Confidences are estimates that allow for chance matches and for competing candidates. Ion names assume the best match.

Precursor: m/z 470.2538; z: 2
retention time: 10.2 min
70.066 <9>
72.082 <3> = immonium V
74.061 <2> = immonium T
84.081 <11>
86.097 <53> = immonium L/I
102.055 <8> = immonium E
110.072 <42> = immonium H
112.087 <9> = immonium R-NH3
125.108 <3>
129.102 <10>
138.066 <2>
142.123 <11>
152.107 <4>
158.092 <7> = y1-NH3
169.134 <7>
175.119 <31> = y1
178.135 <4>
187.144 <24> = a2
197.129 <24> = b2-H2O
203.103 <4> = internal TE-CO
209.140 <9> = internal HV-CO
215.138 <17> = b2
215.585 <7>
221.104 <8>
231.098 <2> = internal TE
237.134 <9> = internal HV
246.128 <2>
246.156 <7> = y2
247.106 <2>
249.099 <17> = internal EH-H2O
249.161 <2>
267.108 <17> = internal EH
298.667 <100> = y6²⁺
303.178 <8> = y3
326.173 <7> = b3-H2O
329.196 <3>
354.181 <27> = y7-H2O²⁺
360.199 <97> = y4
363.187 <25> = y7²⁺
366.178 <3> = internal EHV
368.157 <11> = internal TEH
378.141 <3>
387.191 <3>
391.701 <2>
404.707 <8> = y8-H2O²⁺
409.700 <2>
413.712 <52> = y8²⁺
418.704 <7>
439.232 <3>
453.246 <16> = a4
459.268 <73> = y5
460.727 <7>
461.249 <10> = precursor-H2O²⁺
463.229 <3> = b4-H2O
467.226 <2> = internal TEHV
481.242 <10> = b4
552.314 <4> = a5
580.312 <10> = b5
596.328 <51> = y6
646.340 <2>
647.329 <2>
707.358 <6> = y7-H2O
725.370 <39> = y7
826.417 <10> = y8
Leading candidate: LTEHVGGAR (99%)
Modified residues: none; Chemical formula: C39H66N14O13; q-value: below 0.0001; Source protein: Tryptophan synthase beta chain (trpB, Q0RFY0); Location: 97-105; Taxon: Frankia alni; Precursor neutral mass: 938.493 Da; Stretches of unproven order: none

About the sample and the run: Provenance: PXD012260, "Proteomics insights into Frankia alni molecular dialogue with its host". Sample species: Frankia alni ACN14a. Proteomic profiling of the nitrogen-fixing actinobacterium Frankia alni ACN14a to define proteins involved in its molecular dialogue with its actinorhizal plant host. The sample was digested using trypsin. These spectra were measured on Q Exactive.